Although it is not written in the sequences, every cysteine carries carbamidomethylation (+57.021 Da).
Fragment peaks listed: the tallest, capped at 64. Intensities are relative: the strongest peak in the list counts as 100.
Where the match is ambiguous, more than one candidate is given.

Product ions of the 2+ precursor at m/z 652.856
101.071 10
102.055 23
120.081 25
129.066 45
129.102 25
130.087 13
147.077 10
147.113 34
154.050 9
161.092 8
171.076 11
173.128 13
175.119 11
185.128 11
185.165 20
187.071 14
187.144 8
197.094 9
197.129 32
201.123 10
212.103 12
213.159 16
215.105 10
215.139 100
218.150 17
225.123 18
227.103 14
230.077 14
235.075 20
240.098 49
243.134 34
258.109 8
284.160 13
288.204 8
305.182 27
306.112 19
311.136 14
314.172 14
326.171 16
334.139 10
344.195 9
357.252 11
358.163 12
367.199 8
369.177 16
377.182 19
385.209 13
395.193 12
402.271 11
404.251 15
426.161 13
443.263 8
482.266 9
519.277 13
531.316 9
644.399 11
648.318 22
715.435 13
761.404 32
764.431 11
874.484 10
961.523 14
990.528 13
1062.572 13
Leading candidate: ELTSLLEDVSAK [99%]
Monoisotopic mass: 1303.6871 Da
Bonds covered: 10 of 11
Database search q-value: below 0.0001
Species: Felis catus
Residues the ladder does not order: E1-L2
Fragment matches:
y1	147.113
y2	218.150
y3	305.182
y4	404.251
y5	519.277
y6	648.318
y7	761.404
y8	874.484
y9	961.523
y10	1062.572
b2	243.134
y1-H2O	129.102
y1-NH3	130.087
y2-NH3	201.123
b2-H2O	225.123
b3-H2O	326.171
a1	102.055
a2	215.139
internal LED	358.163
Probable co-eluting peptide: EQADFAIEALAK (2+), giving b2 258.109, y4 402.271, y5 531.316, y6 644.399, y7 715.435

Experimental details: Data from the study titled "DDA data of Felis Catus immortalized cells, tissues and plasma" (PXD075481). Organism: Felis catus. Sample details: material: brain tissue; health: healthy. The protease used was trypsin. Acquisition: HCD on Q Exactive HF.